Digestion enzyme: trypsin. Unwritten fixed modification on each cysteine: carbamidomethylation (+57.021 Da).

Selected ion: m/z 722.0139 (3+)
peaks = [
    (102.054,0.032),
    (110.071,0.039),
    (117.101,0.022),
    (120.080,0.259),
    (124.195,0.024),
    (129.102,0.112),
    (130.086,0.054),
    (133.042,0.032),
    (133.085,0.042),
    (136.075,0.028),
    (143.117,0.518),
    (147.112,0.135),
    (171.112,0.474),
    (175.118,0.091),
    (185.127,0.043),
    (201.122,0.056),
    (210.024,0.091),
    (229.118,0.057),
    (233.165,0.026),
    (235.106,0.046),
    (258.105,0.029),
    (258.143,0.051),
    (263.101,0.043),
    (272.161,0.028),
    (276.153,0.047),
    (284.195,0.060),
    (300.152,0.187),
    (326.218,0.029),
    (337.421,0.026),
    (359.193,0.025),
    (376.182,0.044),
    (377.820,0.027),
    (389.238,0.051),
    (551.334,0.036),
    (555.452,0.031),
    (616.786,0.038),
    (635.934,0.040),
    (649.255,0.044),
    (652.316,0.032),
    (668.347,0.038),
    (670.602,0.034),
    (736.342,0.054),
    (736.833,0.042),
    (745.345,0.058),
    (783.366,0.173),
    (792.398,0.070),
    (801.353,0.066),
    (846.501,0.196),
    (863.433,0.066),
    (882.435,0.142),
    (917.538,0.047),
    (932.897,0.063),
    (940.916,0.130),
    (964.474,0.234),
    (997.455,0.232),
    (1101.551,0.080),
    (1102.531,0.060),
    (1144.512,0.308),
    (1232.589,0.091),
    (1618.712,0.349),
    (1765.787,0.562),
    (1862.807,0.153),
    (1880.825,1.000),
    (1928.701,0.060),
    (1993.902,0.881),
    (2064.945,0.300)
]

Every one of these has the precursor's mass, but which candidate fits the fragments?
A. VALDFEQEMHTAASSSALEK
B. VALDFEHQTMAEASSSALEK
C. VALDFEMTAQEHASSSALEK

Answer: A
Matched fragment ions of the b and y series: 17 for A, 14 for B and 14 for C.

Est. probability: 0.99
Identified fragments:
102.054 → E immonium
110.071 → H immonium
120.080 → F immonium
129.102 → y1-H2O+
130.086 → y1-NH3+
143.117 → a2+
147.112 → y1+
171.112 → b2+
185.127 → internal AL
201.122 → internal LD-CO
229.118 → internal LD
235.106 → internal DF-CO
258.105 → internal EQ
258.143 → y2-H2O+
263.101 → internal DF
272.161 → internal SAL
276.153 → y2+
284.195 → b3+
300.152 → internal ALD
359.193 → internal SSAL
376.182 → internal LDF
389.238 → y3+
616.786 → y12++
736.342 → y14-H2O++
736.833 → y14-NH3++
745.345 → y14++
792.398 → y8+
801.353 → y15-NH3++
863.433 → y9+
940.916 → y17++
964.474 → y10+
997.455 → y18++
1101.551 → y11+
1232.589 → y12+
1618.712 → y15+
1765.787 → y16+
1862.807 → y17-H2O+
1880.825 → y17+
1993.902 → y18+
2064.945 → y19+